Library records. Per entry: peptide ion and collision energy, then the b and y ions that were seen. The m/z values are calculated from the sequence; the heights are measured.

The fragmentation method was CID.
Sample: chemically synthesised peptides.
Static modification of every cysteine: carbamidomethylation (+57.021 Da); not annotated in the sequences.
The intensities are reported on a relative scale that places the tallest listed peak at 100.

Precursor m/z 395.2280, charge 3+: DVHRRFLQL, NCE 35
132.10,13.0 (y1)
215.10,3.0 (b2)
260.16,3.0 (y2)
332.69,1.0 (b5++)
338.71,7.0 (y5++)
352.16,67.0 (b3)
373.24,8.0 (y3)
406.22,2.0 (b6++)
416.76,2.0 (y6++)
462.76,19.0 (b7++)
485.29,23.0 (y7++)
526.79,100.0 (b8++)
534.82,2.0 (y8++)
676.41,3.0 (y5)

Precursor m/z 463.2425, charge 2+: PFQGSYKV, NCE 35
245.13,50.0 (b2)
246.18,17.2 (y2)
248.64,3.1 (y4++)
341.18,1.6 (y6++)
373.19,51.6 (b3)
404.70,100.0 (b7++)
409.24,9.4 (y3)
414.72,7.8 (y7++)
430.21,10.9 (b4)
496.28,6.2 (y4)
517.24,10.9 (b5)
553.30,64.1 (y5)
680.30,28.1 (b6)
681.36,93.8 (y6)
808.40,31.2 (b7)
828.43,28.1 (y7)

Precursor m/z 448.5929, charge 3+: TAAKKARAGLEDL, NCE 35
132.10,4.0 (y1)
173.09,4.0 (b2)
186.62,1.0 (b4++)
244.13,2.0 (b3)
247.13,11.0 (y2)
364.23,13.0 (b7++)
372.22,1.0 (b4)
376.17,3.0 (y3)
399.75,17.0 (b8++)
422.73,3.0 (y8++)
428.26,13.0 (b9++)
484.80,11.0 (b10++)
500.32,2.0 (b5)
549.32,48.0 (b11++)
571.36,1.0 (b6)
586.34,29.0 (y11++)
606.84,100.0 (b12++)
617.31,3.0 (y6)
621.86,2.0 (y12++)
727.46,9.0 (b7)
798.49,2.0 (b8)